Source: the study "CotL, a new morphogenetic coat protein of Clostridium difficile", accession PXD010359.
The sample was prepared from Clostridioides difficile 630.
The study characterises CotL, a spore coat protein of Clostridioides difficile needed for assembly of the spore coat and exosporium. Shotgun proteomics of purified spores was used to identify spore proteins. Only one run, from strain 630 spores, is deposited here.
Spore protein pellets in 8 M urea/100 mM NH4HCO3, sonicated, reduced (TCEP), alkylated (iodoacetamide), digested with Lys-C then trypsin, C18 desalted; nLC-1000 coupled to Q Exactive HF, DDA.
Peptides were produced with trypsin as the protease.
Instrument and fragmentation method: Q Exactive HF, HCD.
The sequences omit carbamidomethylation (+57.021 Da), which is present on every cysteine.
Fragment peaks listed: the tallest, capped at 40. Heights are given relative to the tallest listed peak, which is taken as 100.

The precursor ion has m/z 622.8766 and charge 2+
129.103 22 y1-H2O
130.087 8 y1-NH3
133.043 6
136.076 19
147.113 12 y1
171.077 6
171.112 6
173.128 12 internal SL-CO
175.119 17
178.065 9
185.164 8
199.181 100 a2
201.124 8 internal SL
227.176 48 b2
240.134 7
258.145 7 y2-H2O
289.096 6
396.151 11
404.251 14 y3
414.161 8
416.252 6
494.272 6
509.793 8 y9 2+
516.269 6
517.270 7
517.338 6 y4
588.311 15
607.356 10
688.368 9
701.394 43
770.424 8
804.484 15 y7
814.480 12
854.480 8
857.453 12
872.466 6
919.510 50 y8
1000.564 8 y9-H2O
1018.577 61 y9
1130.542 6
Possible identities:
- IIVN[+0.9840]SSLIKEK: 0.99
Mods: deamidation on N4; Chemical formula: C56H101N13O18; Theoretical neutral mass: 1243.7388 Da; Matched intensity: 60%; Cleavages seen: 6 of 10; Protein match: Ferredoxin/flavodoxin oxidoreductase,gamma subunit (CD630_01180, Q18CK6); Stretches of unproven order: S5-L7, K9-E10